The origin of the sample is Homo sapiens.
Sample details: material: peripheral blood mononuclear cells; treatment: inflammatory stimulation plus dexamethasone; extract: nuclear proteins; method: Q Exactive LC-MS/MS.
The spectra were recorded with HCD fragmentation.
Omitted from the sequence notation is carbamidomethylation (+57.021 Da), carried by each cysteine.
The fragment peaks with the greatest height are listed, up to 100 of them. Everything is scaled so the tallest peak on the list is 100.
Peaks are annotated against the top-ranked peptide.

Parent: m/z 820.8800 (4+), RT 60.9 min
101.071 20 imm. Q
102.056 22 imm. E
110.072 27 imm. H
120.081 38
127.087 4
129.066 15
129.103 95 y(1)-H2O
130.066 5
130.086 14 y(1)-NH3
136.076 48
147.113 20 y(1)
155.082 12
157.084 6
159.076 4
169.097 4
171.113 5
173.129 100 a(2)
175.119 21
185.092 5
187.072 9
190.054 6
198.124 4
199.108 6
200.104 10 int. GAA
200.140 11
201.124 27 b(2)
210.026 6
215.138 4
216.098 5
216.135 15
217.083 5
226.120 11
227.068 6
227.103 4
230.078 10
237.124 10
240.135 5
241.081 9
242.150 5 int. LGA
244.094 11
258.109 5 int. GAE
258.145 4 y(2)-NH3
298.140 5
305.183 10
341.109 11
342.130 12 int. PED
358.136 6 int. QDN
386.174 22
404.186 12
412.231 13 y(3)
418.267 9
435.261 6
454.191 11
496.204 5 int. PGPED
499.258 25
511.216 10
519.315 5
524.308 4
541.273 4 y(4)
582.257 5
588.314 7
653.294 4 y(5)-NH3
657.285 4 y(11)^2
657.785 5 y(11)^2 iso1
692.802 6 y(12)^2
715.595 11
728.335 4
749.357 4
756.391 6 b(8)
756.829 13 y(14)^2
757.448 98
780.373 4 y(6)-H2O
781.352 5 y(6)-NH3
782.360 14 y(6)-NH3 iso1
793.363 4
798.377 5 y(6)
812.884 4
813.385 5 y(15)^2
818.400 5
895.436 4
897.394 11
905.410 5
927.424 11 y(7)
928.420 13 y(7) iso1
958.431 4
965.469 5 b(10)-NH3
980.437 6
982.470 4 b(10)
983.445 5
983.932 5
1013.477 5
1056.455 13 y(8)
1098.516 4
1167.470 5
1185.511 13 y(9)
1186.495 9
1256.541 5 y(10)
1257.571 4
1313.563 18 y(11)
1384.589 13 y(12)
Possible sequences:
#1 SLSKEGPGPEDTVQDNLGAAGAEEEQEEHQK picked at isotope +1 (probable)
Molecular formula: C134H211N39O57; Explained intensity: 46%; Backbone bonds with an ion: 15 of 30; Source protein: Lymphocyte-specific protein 1 (LSP1, P33241); Protein's organism: Homo sapiens; Observed mass: 3279.491 Da (M+1 peak); Residues the ladder does not order: S1-L2, S3-G8, P9-E10, D11-N16, G18-A19, Q26-E27, H29-Q30